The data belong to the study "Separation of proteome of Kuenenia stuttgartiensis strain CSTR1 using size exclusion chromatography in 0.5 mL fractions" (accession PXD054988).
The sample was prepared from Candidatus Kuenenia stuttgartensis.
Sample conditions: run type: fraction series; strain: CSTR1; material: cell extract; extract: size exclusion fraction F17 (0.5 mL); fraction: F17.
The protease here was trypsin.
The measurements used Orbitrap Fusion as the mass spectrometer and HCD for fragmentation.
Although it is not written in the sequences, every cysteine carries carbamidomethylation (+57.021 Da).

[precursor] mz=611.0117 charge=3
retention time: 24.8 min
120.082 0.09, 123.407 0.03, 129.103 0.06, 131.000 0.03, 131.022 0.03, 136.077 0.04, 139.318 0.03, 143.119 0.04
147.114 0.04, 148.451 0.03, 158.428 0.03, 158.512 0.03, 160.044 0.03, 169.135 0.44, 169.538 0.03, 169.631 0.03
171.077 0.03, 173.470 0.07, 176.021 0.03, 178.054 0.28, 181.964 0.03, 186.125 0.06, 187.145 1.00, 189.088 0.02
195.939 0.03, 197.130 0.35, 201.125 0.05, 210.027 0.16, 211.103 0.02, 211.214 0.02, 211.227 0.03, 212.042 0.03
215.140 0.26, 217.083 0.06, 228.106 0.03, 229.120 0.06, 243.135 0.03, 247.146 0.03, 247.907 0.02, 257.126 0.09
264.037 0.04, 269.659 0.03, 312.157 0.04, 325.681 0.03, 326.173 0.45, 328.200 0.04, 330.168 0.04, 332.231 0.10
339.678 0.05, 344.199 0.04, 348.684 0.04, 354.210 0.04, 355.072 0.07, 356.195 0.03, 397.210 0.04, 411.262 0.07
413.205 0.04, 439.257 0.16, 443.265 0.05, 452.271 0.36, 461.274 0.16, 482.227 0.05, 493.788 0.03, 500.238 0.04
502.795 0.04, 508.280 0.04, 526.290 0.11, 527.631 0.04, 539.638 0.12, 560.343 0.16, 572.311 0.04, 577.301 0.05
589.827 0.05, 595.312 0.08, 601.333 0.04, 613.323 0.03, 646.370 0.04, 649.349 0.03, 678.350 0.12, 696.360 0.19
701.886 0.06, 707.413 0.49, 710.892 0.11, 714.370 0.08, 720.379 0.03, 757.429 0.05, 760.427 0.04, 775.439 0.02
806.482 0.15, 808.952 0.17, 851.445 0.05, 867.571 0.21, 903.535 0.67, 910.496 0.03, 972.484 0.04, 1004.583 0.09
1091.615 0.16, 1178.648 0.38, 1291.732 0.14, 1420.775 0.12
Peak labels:
187.145: a2
903.535: y8
707.413: y6
326.173: internal-PVE
1178.648: y11
452.271: y8++
197.130: b2-H2O
215.140: b2
808.952: y15++
461.274: y4
1091.615: y10
560.343: y5
439.257: internal-LPVE
806.482: y7
1291.732: y12
1420.775: y13
539.638: y15+++
710.892: y13++
526.290: internal-PVEIS
332.231: y3
1004.583: y9
120.082: immonium F
411.262: b4
701.886: y13-H2O++
229.120: internal-VE
186.125: internal-GK
129.103: y1-H2O
443.265: y4-H2O
589.827: y11++
201.125: internal-IS
147.114: y1
354.210: y6++
344.199: internal-PVF
502.795: y9++
572.311: internal-PVFVE
760.427: y14++
646.370: y12++
312.157: internal-EIS-H2O
330.168: internal-EIS
493.788: y9-H2O++
243.135: internal-EI
613.323: internal-PVEISS
171.077: internal-ST-H2O
910.496: b9-H2O
247.146: internal-VF
189.088: internal-ST
Proposed peptide: TLPVEISSTPVFVEGKK
Conf.: very strong, 99%
Modifications: none; Calculated monoisotopic mass: 1830.0139 Da; Share of listed intensity explained: 68%; Backbone bonds with an ion: 14 of 16; Residues whose order the peaks leave open: T1-L2, G15-K16